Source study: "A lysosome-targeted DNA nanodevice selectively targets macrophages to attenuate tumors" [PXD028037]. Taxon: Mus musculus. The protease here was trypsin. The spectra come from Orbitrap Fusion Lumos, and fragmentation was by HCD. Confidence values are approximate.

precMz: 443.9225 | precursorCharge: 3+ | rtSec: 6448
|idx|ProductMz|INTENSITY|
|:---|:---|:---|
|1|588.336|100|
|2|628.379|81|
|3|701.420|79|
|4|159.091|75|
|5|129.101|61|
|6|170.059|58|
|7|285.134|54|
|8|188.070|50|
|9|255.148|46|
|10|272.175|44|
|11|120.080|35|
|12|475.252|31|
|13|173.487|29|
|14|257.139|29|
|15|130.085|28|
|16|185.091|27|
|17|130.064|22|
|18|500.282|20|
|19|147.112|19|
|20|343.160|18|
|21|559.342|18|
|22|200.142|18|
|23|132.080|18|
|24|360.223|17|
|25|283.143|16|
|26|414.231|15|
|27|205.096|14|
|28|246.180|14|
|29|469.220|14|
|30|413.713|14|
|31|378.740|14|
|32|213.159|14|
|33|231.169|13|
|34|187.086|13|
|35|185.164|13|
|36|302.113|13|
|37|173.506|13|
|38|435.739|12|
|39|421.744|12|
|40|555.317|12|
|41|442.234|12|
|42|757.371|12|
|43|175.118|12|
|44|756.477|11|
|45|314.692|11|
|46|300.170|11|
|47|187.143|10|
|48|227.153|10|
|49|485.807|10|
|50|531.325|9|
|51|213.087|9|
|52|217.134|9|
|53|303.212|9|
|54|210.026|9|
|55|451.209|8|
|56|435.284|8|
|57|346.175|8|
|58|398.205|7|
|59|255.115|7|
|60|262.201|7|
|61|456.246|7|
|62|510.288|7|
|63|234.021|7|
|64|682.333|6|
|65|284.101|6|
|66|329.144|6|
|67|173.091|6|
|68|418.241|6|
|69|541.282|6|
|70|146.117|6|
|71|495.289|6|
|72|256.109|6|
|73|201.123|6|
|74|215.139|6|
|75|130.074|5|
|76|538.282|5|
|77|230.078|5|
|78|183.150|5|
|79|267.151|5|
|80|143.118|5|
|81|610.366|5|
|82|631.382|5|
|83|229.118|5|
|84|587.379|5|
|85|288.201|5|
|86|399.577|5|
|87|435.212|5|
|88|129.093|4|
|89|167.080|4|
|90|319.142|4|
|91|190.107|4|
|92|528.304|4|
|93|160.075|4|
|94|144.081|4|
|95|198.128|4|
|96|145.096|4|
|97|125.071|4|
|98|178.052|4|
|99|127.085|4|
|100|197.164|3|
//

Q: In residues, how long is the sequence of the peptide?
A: 11 residues in total.

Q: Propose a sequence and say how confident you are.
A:
1) DPFTIKPLDRK (very high)

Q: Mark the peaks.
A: 120.080 (immonium F) | 129.101 (y1-H2O) | 130.085 (y1-NH3) | 147.112 (y1) | 185.091 (a2) | 213.087 (b2) | 303.212 (y2) | 314.692 (y5++) | 378.740 (y6++) | 418.241 (y3) | 435.284 (y7++) | 485.807 (y8++) | 531.325 (y4) | 559.342 (y9++) | 610.366 (y5-H2O) | 628.379 (y5) | 756.477 (y6)